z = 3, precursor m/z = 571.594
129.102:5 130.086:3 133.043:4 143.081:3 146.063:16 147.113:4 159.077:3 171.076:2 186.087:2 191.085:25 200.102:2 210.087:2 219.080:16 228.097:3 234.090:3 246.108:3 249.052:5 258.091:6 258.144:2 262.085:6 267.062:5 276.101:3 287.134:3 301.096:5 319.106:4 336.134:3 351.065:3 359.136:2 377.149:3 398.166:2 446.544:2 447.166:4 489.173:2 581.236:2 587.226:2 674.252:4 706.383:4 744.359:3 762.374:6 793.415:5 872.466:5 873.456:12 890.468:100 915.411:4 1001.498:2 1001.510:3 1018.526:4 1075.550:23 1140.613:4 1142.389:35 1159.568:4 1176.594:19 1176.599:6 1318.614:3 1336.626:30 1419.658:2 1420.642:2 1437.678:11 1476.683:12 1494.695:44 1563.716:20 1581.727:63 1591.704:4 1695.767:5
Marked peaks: {"147.113": "y1", "706.383": "y6", "793.415": "y7", "890.468": "y8", "1018.526": "y9", "1075.550": "y10", "1176.594": "y11", "1336.626": "y12", "1437.678": "y13", "1494.695": "y14", "1581.727": "y15", "219.080": "b2", "276.101": "b3", "377.149": "b4", "129.102": "y1-H2O", "130.086": "y1-NH3", "258.144": "y2-NH3", "1001.498": "y9-NH3", "1159.568": "y11-NH3", "1318.614": "y12-H2O", "1419.658": "y13-H2O", "1420.642": "y13-NH3", "1476.683": "y14-H2O", "1563.716": "y15-H2O", "258.091": "b3-H2O", "359.136": "b4-H2O", "191.085": "a2", "159.077": "int. GT", "186.087": "int. GQ", "228.097": "int. SGT-H2O", "234.090": "int. TC[+57.0215]-CO", "246.108": "int. SGT", "262.085": "int. TC[+57.0215]", "287.134": "int. TGQ", "301.096": "int. GTC[+57.0215]-H2O", "319.106": "int. GTC[+57.0215]", "447.166": "int. C[+57.0215]TGQ", "133.043": "C(cam) immonium"}
Possible identities:
* MSGTC[+57.0215]TGQPSSRTSQK | 99%
Mods: carbamidomethylation on C5; Elemental formula: C65H113N23O27S2; Theoretical neutral mass: 1711.7618 Da; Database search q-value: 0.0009; Protein: Partner and localizer of BRCA2 (PALB2, Q86YC2); Protein's organism: Homo sapiens; Order not shown by the fragments: S11-Q15

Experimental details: The specimen is from Homo sapiens. Enzyme used for proteolysis: trypsin. Fragmentation by HCD; spectra measured on Q Exactive.